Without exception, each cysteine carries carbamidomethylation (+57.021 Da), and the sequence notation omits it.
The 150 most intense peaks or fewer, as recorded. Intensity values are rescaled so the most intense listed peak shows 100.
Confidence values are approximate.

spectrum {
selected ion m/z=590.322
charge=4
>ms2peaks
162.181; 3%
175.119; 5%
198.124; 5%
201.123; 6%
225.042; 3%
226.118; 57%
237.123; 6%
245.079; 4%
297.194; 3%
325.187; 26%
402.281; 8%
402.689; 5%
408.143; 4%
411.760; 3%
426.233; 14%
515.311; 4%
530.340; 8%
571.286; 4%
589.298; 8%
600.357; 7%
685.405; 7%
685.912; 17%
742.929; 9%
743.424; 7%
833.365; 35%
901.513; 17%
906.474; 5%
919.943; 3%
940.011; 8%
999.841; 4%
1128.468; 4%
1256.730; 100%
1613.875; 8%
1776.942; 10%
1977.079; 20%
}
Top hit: GVPQVTYEDIGGLKEEIQKVR
Match confidence: 99%
Elemental formula: C104H172N28O34
Calculated mass: 2357.2591 Da
Bonds covered: 12 of 20
Taxon: Nitrososphaera viennensis
Annotation: y1+ +R (175.119), y3+ +KV (402.281), y4+ +Q (530.340), y7+ +EEI (901.513), y8++ +K (515.311), y10++ +GL (600.357), y11+ +G (1256.730), y12++ +I (685.405), y13++ +D (742.929), y14+ +E (1613.875), y15+ +Y (1776.942), y17+ +VT (1977.079), b17-NH3++ (906.474), internal PQ-CO (198.124), internal VT (201.123), internal PQ (226.118), internal ED (245.079), internal VPQ (325.187), internal YED (408.143), internal PQVT (426.233), internal PQVTY (589.298), y13++ 13C (743.424)

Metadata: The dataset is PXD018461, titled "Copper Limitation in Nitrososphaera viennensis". The biological source of the sample is Nitrososphaera viennensis EN76. Conditions of this sample: strain: EN76; material: cells; treatment: copper limitation (TETA chelator); time: 13 days; extract: TRIzol protein extract. Proteins were subjected to digestion with trypsin. The instrument in this experiment was Q Exactive Plus. Where isotope peaks gave a fragment's charge, it was converted to its singly charged m/z.